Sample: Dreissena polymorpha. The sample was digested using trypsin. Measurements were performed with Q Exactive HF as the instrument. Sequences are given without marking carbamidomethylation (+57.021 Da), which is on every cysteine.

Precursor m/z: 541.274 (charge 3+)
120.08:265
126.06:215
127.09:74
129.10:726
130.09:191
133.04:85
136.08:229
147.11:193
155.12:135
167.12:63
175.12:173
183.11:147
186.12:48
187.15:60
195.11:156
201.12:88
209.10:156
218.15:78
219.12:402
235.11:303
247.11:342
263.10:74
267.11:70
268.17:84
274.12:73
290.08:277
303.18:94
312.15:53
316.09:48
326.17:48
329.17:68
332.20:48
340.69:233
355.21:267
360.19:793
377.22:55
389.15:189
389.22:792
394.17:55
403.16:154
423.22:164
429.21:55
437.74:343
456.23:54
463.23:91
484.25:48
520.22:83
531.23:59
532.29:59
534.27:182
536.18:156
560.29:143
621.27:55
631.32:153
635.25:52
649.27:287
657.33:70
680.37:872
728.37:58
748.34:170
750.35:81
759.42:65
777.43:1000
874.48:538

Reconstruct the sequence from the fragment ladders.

With m/z 541.274 and charge 3+, the precursor has a neutral mass of 1620.800 Da.

y ions in order from the C-terminus, measured from water plus a proton (19.018):
y1 147.11: +128.09 = K
y2 218.15: +71.04 = A
y3 355.21: +137.06 = H
y4 484.25: +129.04 = E
y6 680.37: +196.12 = a gap that may be P + V (this step gives no order)
y7 777.43: +97.06 = P
y8 874.48: +97.05 = P
Whole peptide (MH+) minus the last y ion: 747.33 = a stretch that the mass alone does not identify

With a proton (1.007) as the starting point, the b ladder from the N-terminus reads:
b2 247.11: +246.10 = a gap that may be M(+15.99) + V (this step gives no order)
b3 360.19: +113.08 = L/I
b4 520.22: +160.03 = C(+57.02)
b5 649.27: +129.05 = E
b6 748.34: +99.07 = V

The steps fix [gap 246.10]LCEVPP[gap 196.12]EHAK, where a mass stands for residues that they leave open. L stands for leucine or isoleucine, which have the same mass.

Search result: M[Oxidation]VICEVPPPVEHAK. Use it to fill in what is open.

Gap 246.10 -> M[Oxidation]V (246.104)
Gap 196.12 -> PV (196.121)
The peptide's calculated mass is 1620.800 Da.

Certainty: firm
Explained peaks:
147.11: y1
218.15: y2
355.21: y3
484.25: y4
680.37: y6
340.69: y6 2+
777.43: y7
389.22: y7 2+
874.48: y8
437.74: y8 2+
247.11: b2
360.19: b3
520.22: b4
649.27: b5
748.34: b6
129.10: y1-H2O
130.09: y1-NH3
201.12: y2-NH3
759.42: y7-H2O
183.11: b2-CH4SO
456.23: b4-CH4SO
219.12: a2
332.20: a3
167.12: int. PP-CO
195.11: int. PP
209.10: int. HA
267.11: int. EH
274.12: int. IC
290.08: int. CE
326.17: int. EVP
389.15: int. CEV
403.16: int. ICE
423.22: int. EVPP
463.23: int. PVEH
534.27: int. PVEHA
657.33: int. PPPVEH
133.04: immonium C(cam)